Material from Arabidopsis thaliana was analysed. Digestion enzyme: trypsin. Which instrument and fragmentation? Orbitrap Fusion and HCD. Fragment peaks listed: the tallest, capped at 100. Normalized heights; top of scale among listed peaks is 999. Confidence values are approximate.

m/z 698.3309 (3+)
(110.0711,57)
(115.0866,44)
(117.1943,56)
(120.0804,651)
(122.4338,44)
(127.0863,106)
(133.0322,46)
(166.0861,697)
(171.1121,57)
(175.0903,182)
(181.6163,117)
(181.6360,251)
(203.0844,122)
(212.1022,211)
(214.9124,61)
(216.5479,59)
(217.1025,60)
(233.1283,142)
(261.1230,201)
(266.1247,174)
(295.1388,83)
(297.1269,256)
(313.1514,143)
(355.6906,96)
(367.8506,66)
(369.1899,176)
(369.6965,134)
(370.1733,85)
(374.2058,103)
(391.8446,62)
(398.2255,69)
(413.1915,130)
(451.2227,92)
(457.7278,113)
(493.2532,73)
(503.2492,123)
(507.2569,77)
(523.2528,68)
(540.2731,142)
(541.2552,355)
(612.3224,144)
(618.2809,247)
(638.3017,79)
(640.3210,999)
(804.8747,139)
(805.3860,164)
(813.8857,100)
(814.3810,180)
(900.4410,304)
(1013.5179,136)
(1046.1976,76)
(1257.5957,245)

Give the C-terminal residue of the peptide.
It is phenylalanine (F).

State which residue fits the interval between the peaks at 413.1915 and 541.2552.
The two peaks differ by 128.0637; this matches glutamine (Q), residue mass 128.0586.

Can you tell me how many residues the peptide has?
It contains 19 residues.

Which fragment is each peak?
immonium H = 110.0711, immonium F = 120.0804, y1 = 166.0861, VA internal = 171.1121, AM-CO internal = 175.0903, AM internal = 203.0844, PN internal = 212.1022, PY-CO internal = 233.1283, PY internal = 261.1230, b3 = 266.1247, PNT-H2O internal = 295.1388, y2 = 297.1269, PNT internal = 313.1514, b7^2 = 369.1899, PNTG internal = 370.1733, PYL internal = 374.2058, b4 = 413.1915, PYLE internal = 503.2492, b9^2 = 507.2569, b5 = 541.2552, a6 = 612.3224, PYLED internal = 618.2809, b6 = 640.3210, b15-H2O^2 = 804.8747, b15^2 = 813.8857, b15^2 iso1 = 814.3810, b8 = 900.4410, b9 = 1013.5179, b11 = 1257.5957

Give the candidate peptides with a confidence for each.
* AGHFQVPYLEDPNTGVAMF (99%)

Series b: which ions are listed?
b3, b4, b5, b6, b7, b8, b9, b11 and b15.

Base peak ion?
m/z 640.3210 represents b6, namely the first 6 residues (AGHFQV), charge 1+.

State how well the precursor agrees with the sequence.
Compared with the calculated m/z (698.3314), the error amounts to -0.7 ppm.